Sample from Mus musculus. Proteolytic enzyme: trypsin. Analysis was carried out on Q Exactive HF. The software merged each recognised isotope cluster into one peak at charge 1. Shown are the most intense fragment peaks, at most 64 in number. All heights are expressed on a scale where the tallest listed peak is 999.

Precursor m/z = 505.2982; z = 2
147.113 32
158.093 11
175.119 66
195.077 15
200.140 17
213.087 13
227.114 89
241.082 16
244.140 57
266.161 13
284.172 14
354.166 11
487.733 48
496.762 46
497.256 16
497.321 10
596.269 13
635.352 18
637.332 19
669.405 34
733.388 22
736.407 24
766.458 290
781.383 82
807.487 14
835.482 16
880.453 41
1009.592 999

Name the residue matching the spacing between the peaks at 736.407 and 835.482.
Gap 99.075: valine (V), residue mass 99.068.

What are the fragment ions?
y1 +R 175.119, y6 669.405, y7 +P 766.458, b2 +SR 244.140, b7 736.407, b8 +V 835.482, y1-NH3 158.093, b2-NH3 227.114, a8 807.487, precursor 1009.592

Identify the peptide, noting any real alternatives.
SRPPQGLVR
Conf.: 0.99

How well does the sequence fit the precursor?
The mass error is -1.0 ppm, as the calculated m/z is 505.2987.

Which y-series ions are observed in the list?
y1, y6 and y7.

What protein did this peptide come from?
Mannosyl-oligosaccharide glucosidase (Mogs, Q80UM7), residues 663 to 671.